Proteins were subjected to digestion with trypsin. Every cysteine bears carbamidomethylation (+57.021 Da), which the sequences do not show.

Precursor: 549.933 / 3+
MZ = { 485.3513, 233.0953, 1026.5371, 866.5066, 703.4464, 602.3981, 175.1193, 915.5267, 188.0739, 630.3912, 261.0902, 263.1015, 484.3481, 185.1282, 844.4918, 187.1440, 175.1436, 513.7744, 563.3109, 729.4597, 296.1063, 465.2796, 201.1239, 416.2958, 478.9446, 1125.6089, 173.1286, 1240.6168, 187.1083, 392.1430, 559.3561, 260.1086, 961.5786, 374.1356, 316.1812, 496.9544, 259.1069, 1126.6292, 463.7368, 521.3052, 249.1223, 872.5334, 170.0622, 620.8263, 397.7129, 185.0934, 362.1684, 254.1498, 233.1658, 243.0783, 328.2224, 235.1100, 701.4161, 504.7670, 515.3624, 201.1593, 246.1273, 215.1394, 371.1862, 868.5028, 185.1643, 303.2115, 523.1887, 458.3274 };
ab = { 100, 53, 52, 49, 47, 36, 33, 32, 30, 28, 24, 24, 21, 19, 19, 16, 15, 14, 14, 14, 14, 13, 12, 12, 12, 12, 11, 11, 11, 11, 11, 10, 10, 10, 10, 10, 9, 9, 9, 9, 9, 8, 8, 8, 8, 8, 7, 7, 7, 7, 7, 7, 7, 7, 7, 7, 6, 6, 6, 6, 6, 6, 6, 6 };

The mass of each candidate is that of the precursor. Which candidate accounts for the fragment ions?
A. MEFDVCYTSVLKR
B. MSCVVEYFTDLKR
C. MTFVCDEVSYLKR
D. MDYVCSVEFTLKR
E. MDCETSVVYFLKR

The answer is A.

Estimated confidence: 99%
Interpreted peaks: 233.0953 is a2 | 1026.5371 is y8 | 866.5066 is y7 | 703.4464 is y6 | 602.3981 is y5 | 175.1193 is y1 | 261.0902 is b2 | 513.7744 is y8++ | 563.3109 is y9++ | 416.2958 is y3 | 1125.6089 is y9 | 1240.6168 is y10 | 392.1430 is int EFD | 374.1356 is int EFD-H2O | 620.8263 is y10++ | 362.1684 is int FDV | 243.0783 is b2-H2O | 504.7670 is y8-H2O++ | 515.3624 is y4 | 303.2115 is y2 | 523.1887 is b4